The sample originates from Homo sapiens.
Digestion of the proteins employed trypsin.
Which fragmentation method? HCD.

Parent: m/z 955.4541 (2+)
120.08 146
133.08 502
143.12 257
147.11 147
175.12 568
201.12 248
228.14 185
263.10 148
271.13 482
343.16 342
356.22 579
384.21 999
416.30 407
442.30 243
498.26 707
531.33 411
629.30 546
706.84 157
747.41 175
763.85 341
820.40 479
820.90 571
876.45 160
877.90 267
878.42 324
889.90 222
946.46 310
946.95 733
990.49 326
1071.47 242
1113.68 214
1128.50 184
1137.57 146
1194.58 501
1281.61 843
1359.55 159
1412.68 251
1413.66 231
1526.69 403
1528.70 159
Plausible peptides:
  (+42.01)-IDINMSGFNETDDLKR: near certain, 99%
PTMs: acetylation on the N-terminus; Molecular formula: C80H128N22O30S; Precursor mass error: +2.6 ppm; Share of listed intensity explained: 75%; Protein match: Plastin-3 (PLS3, P13797); Residues: 321-336; Protein's organism: Homo sapiens
Fragment annotation: {"120.08": "imm(F)", "175.12": "y1", "228.14": "int(IN)", "271.13": "b2", "343.16": "int(DIN)", "356.22": "a3", "384.21": "b3", "416.30": "y3", "498.26": "b4", "531.33": "y4", "629.30": "b5", "706.84": "y12++", "747.41": "y6", "763.85": "y13++", "820.40": "y14++", "820.90": "y14++ 13C", "876.45": "y7", "877.90": "y15++", "946.46": "precursor-H2O++", "946.95": "precursor-NH3++", "990.49": "y8", "1137.57": "y9", "1194.58": "y10", "1281.61": "y11", "1526.69": "y13"}